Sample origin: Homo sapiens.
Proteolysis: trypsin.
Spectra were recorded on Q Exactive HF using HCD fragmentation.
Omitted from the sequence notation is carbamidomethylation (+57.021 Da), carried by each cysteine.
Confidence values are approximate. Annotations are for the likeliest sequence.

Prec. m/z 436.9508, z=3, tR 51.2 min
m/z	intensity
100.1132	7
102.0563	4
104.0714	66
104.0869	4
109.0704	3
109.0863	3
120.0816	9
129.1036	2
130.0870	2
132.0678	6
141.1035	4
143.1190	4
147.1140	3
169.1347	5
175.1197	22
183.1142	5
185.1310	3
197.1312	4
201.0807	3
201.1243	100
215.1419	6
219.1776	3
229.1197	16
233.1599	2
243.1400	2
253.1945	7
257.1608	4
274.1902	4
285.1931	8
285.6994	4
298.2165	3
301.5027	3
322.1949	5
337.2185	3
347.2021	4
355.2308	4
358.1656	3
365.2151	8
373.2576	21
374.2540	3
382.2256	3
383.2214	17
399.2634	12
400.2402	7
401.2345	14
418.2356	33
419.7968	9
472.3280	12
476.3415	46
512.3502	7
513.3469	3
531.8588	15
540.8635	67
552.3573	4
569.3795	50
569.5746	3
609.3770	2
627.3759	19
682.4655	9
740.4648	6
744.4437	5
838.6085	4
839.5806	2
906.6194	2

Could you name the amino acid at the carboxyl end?
Arginine (R)

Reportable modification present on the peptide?
Yes. Modification(s): dimethylation on K5.

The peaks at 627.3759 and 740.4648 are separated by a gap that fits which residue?
The match is leucine or isoleucine (L/I): gap 113.0889, residue mass 113.0841.

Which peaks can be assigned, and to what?
102.0563 (immonium E) | 169.1347 (internal PV-CO) | 175.1197 (y1+) | 197.1312 (internal PV) | 201.1243 (a2+) | 229.1197 (b2+) | 257.1608 (y2-NH3+) | 274.1902 (y2+) | 285.1931 (y5++) | 298.2165 (internal VVV) | 358.1656 (b3+) | 373.2576 (y3+) | 399.2634 (internal EIK(+28.03)) | 419.7968 (y7++) | 472.3280 (y4+) | 476.3415 (y8++) | 512.3502 (internal LEIK(+28.03)) | 531.8588 (y9-H2O++) | 540.8635 (y9++) | 552.3573 (y5-NH3+) | 569.3795 (y5+) | 627.3759 (b5+) | 682.4655 (y6+) | 740.4648 (b6+)

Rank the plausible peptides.
DLEIK(+28.03)IPVVVR (confidence 90%)

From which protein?
Succinate--CoA ligase [ADP-forming] subunit beta, mitochondrial (SUCLA2, Q9P2R7), residues 397 to 407.

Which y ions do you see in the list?
y1, y2, y3, y4, y5, y6, y7, y8 and y9.

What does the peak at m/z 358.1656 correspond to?
The ion b3+ gives the peak at m/z 358.1656; it corresponds to the first 3 residues (DLE), charge 1+.

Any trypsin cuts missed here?
Zero.